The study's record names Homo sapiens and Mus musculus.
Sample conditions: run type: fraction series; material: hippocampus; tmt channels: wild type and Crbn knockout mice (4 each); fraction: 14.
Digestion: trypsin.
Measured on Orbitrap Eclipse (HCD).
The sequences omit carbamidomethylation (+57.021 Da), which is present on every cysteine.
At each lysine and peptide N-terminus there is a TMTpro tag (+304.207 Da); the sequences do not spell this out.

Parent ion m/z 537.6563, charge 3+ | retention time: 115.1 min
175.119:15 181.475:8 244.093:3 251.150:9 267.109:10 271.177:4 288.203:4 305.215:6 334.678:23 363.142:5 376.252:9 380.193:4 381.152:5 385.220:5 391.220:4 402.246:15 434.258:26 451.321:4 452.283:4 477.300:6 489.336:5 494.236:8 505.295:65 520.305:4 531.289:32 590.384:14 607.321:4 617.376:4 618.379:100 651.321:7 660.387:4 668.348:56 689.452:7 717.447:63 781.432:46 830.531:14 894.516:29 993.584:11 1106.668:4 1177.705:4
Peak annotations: 175.119 = y1 | 288.203 = y2 | 402.246 = y3 | 531.289 = y4 | 668.348 = y5 | 334.678 = y5(2+) | 781.432 = y6 | 391.220 = y6(2+) | 894.516 = y7 | 993.584 = y8 | 1106.668 = y9 | 1177.705 = y10 | 434.258 = b1 | 505.295 = b2 | 618.379 = b3 | 717.447 = b4 | 830.531 = b5 | 271.177 = y2-17 | 385.220 = y3-17 | 651.321 = y5-17 | 477.300 = a2 | 590.384 = a3 | 689.452 = a4 | 244.093 = int EN | 251.150 = int LH | 267.109 = int HE | 363.142 = int HEN-18 | 380.193 = int LHE | 381.152 = int HEN | 494.236 = int LHEN | 305.215 = cleaved tag
Likeliest peptide: EALVILHENIR
Estimated probability: 99%
Elemental formula: C66[13C]7H124N18[15N]2O20; Calculated monoisotopic mass: 1609.9476 Da; Precursor error: -0.3 ppm; Explained intensity: 93%; Backbone bonds with an ion: 10 of 10; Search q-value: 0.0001; From protein: Medium-chain acyl-CoA ligase ACSF2, mitochondrial (Acsf2, Q8VCW8); Residues: 89-99; Organism: Mus musculus; Precursor neutral mass: 1609.947 Da; Residues whose order the peaks leave open: none